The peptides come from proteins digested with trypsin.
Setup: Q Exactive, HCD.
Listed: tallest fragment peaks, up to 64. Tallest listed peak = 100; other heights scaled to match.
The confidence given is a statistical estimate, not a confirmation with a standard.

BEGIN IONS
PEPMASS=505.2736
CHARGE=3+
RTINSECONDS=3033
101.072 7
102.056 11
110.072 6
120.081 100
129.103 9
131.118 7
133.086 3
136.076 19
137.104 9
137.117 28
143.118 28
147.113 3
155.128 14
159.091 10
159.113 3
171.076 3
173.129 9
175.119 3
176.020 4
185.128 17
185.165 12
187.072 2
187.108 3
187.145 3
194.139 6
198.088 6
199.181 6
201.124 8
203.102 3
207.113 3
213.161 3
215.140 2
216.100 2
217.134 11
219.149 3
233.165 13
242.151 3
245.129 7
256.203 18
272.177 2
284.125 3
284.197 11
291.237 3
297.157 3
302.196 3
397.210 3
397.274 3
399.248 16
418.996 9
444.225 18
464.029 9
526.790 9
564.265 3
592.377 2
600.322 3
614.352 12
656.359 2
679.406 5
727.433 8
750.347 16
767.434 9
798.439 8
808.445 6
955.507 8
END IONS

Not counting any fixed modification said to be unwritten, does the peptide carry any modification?
Yes, the peptide bears a heavy SILAC label on K10 and a heavy SILAC label on K13.

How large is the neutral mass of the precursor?
Result 1512.799 Da; calc: (m/z − 1.00728) × 3.

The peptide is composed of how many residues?
It has 13 residues.

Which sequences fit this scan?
{"QSVFPFESGK[Label:13C(6)15N(2)]PFK[Label:13C(6)15N(2)]": "almost certain, 99%"}

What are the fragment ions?
* 101.072 = a1
* 102.056 = imm(E)
* 120.081 = imm(F)
* 137.117 = y1-H2O
* 155.128 = y1
* 198.088 = b2-H2O
* 216.100 = b2
* 297.157 = b3-H2O
* 302.196 = y2
* 399.248 = y3
* 444.225 = b4-H2O
* 526.790 = y9++
* 592.377 = y5
* 600.322 = y10++
* 679.406 = y6
* 808.445 = y7
* 955.507 = y8

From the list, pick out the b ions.
b2.

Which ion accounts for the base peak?
m/z: 120.081 | Ion: imm(F) | Description: the immonium ion of phenylalanine

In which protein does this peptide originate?
Galectin-3 (LGALS3, P17931, Homo sapiens), residues 187 to 199.

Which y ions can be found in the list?
y1, y2, y3, y5, y6, y7, y8, y9 and y10.